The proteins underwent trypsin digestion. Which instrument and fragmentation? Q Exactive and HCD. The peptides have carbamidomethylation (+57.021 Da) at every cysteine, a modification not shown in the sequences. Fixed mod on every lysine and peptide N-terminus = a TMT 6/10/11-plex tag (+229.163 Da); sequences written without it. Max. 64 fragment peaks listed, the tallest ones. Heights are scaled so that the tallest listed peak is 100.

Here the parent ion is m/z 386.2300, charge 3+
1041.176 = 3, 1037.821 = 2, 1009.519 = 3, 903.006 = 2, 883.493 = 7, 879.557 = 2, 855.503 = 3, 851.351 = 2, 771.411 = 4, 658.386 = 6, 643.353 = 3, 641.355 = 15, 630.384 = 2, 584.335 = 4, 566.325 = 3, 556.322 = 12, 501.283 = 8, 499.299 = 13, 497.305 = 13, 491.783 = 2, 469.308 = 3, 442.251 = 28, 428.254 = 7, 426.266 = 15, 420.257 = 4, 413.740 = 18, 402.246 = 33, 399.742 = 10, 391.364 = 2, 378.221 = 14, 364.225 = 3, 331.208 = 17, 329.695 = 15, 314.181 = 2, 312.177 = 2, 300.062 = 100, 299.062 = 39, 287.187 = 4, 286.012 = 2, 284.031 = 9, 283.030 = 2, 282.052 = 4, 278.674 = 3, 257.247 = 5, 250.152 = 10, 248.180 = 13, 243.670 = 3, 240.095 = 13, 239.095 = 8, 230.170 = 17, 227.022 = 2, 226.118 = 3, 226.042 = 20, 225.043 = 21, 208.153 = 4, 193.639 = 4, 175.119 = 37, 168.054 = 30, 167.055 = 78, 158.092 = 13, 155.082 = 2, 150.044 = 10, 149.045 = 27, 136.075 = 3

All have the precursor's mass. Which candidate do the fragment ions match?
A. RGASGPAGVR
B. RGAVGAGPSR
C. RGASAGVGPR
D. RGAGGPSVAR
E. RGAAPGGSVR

Answer: A, RGASGPAGVR.

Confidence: very strong, 99%
Fragment matches: 175.119 y1 | 402.246 y4 | 442.251 b8 2+ | 413.740 b7 2+ | 331.208 y3 | 230.170 tag ion | 641.355 b5-NH3 | 426.266 b2-NH3 | 329.695 b5 2+ | 378.221 b6 2+ | 499.299 y5 | 158.092 y1-NH3 | 497.305 b3-NH3 | 556.322 y6 | 250.152 y5 2+ | 883.493 b8 | 658.386 b5 | 584.335 b4-NH3 | 193.639 b1 2+ | 771.411 y9 | 643.353 y7 | 226.118 GPA internal | 855.503 a8 | 314.181 y3-NH3 | 491.783 b9 2+ | 630.384 a5